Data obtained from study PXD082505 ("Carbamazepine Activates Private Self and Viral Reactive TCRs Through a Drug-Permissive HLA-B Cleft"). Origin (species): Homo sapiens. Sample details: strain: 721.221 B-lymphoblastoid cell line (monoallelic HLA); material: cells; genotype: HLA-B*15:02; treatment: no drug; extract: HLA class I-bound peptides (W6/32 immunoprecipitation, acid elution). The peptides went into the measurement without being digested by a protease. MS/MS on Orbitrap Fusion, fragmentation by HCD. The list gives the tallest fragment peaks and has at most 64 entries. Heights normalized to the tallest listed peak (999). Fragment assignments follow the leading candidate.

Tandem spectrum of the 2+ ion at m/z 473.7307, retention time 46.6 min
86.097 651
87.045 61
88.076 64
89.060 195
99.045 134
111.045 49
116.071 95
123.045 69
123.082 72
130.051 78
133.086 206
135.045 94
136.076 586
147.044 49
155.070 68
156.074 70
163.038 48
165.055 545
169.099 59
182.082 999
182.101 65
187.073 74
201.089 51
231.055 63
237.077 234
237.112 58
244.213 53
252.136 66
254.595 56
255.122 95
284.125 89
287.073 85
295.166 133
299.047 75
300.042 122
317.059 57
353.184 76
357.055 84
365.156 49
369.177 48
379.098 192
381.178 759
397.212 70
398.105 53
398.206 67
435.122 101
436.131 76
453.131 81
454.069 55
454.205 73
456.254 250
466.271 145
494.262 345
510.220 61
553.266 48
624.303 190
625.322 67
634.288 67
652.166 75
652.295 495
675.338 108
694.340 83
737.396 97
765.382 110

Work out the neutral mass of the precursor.
Computed: 945.447 Da. Method: (m/z − 1.00728) × 2.

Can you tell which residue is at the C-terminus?
Tyrosine, symbol Y.

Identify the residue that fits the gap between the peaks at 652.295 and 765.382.
The peaks are 113.087 apart, matching leucine or isoleucine (L/I) with residue mass 113.084.

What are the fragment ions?
- y1+ +Y, 182.08
- y2+ +L, 295.17
- y6+, 675.34
- b2+ +EA, 201.09
- b4+ +AP, 369.18
- b7+ +PGE, 652.30
- b8+ +L, 765.38
- b7-H2O+, 634.29
- a7+, 624.30
- int(PPG), 252.14
- int(PGE), 284.13
- int(PPGE), 381.18
- int(PGEL), 397.21
- int(PPGEL), 494.26
- imm(L/I), 86.10
- imm(Y), 136.08

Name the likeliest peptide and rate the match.
EAAPPGELY [0.95]

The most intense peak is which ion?
Ion y1+ is the peak at m/z 182.082: the last residue (Y), charge 1+.